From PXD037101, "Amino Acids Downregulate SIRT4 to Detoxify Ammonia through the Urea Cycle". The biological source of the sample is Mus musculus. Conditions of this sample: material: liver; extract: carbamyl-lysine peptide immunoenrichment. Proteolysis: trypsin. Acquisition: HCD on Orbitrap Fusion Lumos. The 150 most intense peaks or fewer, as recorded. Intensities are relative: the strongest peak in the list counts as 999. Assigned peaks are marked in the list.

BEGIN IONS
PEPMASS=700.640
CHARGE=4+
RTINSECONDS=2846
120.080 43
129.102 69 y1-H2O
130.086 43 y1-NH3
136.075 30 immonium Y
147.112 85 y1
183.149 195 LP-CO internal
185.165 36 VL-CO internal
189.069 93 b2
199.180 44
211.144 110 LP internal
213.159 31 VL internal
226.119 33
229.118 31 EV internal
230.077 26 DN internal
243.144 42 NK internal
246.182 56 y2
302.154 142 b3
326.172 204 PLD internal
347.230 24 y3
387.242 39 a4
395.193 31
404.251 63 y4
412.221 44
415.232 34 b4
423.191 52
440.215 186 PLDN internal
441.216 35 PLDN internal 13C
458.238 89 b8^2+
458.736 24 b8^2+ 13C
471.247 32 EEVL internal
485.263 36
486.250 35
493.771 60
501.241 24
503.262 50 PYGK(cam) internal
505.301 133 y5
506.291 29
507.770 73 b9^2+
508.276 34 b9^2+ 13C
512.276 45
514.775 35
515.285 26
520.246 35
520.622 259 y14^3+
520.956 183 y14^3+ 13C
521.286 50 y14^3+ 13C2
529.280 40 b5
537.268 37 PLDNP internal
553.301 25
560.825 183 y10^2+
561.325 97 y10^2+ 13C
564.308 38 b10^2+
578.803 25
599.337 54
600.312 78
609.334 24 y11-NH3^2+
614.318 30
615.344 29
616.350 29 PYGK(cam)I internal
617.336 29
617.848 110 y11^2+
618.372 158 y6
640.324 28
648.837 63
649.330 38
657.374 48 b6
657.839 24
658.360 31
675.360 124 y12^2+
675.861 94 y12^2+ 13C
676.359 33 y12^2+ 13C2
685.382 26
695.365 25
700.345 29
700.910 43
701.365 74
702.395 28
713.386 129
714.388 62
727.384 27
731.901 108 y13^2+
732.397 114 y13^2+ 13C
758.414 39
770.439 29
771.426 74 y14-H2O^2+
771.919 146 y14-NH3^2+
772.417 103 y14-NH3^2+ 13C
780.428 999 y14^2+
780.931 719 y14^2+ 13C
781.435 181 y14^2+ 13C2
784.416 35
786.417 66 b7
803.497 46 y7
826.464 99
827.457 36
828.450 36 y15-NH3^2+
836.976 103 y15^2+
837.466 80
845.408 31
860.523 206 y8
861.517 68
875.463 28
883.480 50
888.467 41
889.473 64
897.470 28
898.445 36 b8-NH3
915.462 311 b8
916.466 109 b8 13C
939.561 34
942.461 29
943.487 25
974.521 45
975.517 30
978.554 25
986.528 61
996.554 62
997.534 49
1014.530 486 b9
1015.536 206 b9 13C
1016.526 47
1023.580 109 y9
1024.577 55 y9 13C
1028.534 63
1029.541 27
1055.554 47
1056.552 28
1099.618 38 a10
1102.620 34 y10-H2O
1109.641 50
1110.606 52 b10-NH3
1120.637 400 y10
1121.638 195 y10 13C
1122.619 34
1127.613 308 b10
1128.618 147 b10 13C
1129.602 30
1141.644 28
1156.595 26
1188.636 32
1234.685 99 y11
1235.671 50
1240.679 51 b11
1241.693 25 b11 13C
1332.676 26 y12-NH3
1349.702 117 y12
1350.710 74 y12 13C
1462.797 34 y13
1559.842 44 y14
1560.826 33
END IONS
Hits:
  MGLINKEEVLLPLDNPYGK(cam)ITGTVK: 90%
PTMs: carbamidomethylation on K19
Calculated mass: 2798.5252 Da
Share of listed intensity explained: 76%
Bonds covered: 23 of 24
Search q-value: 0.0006
Taxon: Mus musculus
Order taken from the database: M1-G2